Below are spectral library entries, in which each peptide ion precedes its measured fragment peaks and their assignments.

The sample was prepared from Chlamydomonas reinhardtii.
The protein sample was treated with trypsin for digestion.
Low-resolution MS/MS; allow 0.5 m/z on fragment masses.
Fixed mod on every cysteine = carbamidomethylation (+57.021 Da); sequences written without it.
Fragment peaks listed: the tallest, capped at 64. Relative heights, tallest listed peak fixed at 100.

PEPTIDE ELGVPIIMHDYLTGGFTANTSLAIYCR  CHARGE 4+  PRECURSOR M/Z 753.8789
(335.14,11) = y2;(353.24,12);(381.18,17) = b4-H2O;(481.18,13) = y3-NH3;(483.38,16);(498.14,53) = y3
(499.19,15) = y3 isotope;(611.22,24) = y4;(612.15,12) = y4 isotope;(613.09,11);(633.35,19);(650.36,18)
(665.42,12);(682.29,44) = y5;(683.30,32);(684.28,14);(687.94,10);(694.41,11) = a7
(695.30,35);(701.38,13);(705.41,11);(708.16,25);(709.06,12);(711.22,23)
(717.34,13);(719.42,31);(722.62,27);(723.84,12);(724.90,30);(727.09,11)
(728.16,19);(730.88,23);(731.73,18);(732.89,16);(734.00,23);(735.21,23)
(736.28,98);(737.23,51);(739.21,20);(742.13,28) = b13²⁺;(771.82,20);(795.53,22) = y6
(796.53,10) = y6 isotope;(799.13,12) = b15²⁺;(801.74,35);(802.57,18);(839.05,20);(839.74,18)
(860.65,13);(866.38,100);(867.41,54);(872.38,63) = b16²⁺ or y23³⁺;(873.39,22);(882.45,19) = y7
(893.00,11);(906.28,15);(918.58,11);(950.33,12);(958.24,19);(959.08,13)
(1060.19,12);(1201.72,13) = b23²⁺;(1202.64,28) = y21²⁺;(1258.36,11) = b24²⁺
Match confidence: 0.99